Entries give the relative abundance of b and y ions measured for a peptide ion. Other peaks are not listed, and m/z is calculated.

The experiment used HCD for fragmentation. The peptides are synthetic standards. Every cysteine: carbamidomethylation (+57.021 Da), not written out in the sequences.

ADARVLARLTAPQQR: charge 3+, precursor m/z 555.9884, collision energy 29
175.119 100 y1
427.254 50 b8++
528.289 100 y4
569.838 100 b11++
577.344 50 y10++
626.878 100 y11++

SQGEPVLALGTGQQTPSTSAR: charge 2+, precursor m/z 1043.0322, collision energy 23
402.162 30 b4
598.283 30 b6
618.321 70 y6
711.367 40 b7
719.368 20 y7
782.404 40 b8
842.455 100 y17++
847.427 10 y8
895.488 50 b9
935.487 20 y19++
952.510 10 b10
1032.507 30 y10
1053.557 10 b11
1133.555 20 y11
1190.576 70 y12
1303.660 30 y13
1374.697 30 y14
1467.744 10 b15
1487.781 10 y15

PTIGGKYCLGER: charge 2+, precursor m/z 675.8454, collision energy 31
175.119 15 y1
199.108 51 b2
304.162 1 y2
312.192 6 b3
361.183 10 y3
369.213 7 b4
463.232 4 y7++
474.267 7 y4
491.742 7 y8++
520.253 31 y9++
554.330 9 b6
576.795 76 y10++
627.319 52 y11++
634.298 21 y5
717.393 3 b7
797.361 45 y6
877.424 1 b8
925.456 11 y7
982.477 26 y8
990.508 2 b9
1039.499 100 y9
1152.583 38 y10
1176.572 3 b11
1253.631 16 y11

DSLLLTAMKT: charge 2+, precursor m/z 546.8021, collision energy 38
120.066 15 y1
203.066 58 b2
248.160 100 y2
316.150 73 b3
379.201 31 y3
389.231 10 y7++
429.234 21 b4
450.238 25 y4
551.286 40 y5
664.370 38 y6
777.454 25 y7
890.538 4 y8

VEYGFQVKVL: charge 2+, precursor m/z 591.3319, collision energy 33
132.102 14 y1
229.118 100 b2
231.170 18 y2
359.265 34 y3
367.234 4 y6++
392.182 5 b3
449.203 2 b4
458.334 13 y4
477.276 9 y8++
586.392 11 y5
596.271 7 b5
724.330 8 b6
733.461 9 y6
790.482 27 y7
823.398 16 b7
951.493 10 b8
953.545 63 y8
1050.562 5 b9
1082.588 13 y9